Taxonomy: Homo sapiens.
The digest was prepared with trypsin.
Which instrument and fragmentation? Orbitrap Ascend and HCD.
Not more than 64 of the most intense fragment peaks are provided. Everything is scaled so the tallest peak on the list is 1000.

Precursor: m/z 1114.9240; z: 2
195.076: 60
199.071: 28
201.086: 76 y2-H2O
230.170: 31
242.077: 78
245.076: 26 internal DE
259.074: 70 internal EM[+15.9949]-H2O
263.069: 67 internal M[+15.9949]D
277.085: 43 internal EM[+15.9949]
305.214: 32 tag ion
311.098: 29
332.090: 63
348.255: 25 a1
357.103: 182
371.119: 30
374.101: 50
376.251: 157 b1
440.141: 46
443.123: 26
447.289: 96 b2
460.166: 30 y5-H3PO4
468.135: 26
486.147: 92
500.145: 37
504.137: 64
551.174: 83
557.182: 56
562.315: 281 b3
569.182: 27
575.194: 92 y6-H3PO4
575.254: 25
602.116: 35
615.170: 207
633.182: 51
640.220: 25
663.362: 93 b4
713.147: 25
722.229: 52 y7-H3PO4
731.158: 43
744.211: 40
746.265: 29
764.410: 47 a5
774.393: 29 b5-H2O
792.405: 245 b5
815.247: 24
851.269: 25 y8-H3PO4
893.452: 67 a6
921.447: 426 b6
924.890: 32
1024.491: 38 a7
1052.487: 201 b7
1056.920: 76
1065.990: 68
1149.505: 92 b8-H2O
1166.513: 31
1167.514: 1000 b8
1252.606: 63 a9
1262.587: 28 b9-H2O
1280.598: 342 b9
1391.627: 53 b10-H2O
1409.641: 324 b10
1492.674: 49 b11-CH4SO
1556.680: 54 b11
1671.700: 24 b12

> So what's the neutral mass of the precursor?
Take the m/z, subtract 1.00728, multiply what remains by 2, and you get 2227.833 Da.

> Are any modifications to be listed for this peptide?
Yes, the peptide carries a TMTpro tag on the N-terminus, oxidation on M11 and phosphorylation on S13.

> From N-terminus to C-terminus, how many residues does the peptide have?
It contains 17 residues.

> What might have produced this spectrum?
#1 [+304.2071]-AADTEEMDIEM[+15.9949]DS[+79.9663]GDEA, 99%